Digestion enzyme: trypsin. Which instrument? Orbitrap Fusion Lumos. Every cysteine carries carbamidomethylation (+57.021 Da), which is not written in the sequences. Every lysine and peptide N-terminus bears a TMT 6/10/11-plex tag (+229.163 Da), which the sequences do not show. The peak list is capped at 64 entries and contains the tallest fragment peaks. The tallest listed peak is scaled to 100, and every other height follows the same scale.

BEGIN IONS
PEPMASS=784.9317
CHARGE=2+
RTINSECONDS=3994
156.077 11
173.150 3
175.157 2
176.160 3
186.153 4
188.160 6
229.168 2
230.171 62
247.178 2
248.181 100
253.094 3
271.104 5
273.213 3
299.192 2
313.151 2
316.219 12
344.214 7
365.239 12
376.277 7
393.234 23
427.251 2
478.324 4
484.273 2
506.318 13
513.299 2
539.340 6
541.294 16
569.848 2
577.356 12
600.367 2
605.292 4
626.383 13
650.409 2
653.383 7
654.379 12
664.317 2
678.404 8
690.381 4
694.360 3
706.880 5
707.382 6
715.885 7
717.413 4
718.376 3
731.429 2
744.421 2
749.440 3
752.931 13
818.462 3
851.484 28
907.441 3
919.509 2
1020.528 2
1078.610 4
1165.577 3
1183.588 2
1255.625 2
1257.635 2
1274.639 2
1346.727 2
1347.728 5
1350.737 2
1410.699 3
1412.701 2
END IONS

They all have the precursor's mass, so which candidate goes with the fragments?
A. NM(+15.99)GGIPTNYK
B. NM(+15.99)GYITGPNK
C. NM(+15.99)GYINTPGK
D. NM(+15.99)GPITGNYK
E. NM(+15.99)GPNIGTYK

A, which is NM(+15.99)GGIPTNYK.

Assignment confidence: secure
Explained peaks: y1 at 376.277, y2 at 539.340, y3 at 653.383, y5 at 851.484, y8 at 1078.610, b1 at 344.214, b4 at 605.292, b5 at 718.376, b2-CH4SO at 427.251, b3-CH4SO at 484.273, b4-CH4SO at 541.294, b5-CH4SO at 654.379, a1 at 316.219, a5 at 690.381, precursor-CH4SO 2+ at 752.931, cleaved tag at 230.171